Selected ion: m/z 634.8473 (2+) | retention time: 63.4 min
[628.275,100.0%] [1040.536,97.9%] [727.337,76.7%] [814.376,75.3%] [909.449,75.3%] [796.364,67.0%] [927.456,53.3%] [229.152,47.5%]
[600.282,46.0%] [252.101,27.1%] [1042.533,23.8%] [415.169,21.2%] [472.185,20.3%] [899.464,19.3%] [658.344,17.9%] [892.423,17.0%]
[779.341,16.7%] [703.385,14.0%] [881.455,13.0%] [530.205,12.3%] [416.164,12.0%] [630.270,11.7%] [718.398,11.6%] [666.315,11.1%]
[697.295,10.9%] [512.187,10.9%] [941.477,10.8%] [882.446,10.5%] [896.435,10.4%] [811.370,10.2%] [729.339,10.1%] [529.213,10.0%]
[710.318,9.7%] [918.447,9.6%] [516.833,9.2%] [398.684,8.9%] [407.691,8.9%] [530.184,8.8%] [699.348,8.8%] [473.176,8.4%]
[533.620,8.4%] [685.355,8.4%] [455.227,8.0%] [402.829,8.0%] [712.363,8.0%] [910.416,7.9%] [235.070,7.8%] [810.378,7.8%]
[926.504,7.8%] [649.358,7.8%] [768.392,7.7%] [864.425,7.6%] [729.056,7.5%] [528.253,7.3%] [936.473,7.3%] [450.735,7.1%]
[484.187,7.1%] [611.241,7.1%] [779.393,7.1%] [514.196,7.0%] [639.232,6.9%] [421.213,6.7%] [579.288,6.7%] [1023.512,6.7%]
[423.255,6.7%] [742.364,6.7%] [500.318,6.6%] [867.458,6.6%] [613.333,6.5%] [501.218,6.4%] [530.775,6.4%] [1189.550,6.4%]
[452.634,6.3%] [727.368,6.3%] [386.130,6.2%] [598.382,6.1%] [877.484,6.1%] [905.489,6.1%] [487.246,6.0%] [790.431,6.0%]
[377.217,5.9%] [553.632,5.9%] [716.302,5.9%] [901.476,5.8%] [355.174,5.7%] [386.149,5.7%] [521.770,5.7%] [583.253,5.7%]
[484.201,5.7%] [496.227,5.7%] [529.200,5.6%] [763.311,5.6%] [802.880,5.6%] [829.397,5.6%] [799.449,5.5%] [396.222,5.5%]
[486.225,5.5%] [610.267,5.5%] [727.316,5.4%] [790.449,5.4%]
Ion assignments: 229.152 (y2), 252.101 (b2), 415.169 (b3), 472.185 (b4), 529.213 (b5), 628.275 (b6), 727.337 (b7), 814.376 (b8), 407.691 (b8²⁺), 927.456 (b9), 1040.536 (b10), 512.187 (b5-NH3), 610.267 (b6-H2O), 611.241 (b6-NH3), 710.318 (b7-NH3), 355.174 (b7-H2O²⁺), 796.364 (b8-H2O), 398.684 (b8-H2O²⁺), 909.449 (b9-H2O), 910.416 (b9-NH3), 455.227 (b9-H2O²⁺), 1023.512 (b10-NH3), 501.218 (a5), 600.282 (a6), 699.348 (a7), 899.464 (a9)
Interpretation: NHYGGVVSLIPL (50%); NHYGGVVSLIPI (50%)
Measured neutral mass: 1267.680 Da

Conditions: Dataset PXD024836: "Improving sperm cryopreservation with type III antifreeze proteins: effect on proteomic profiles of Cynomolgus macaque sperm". Recorded for this sample: organism: Macaca fascicularis; material: sperm. The peptides come from proteins digested with trypsin. Instrument = timsTOF Pro.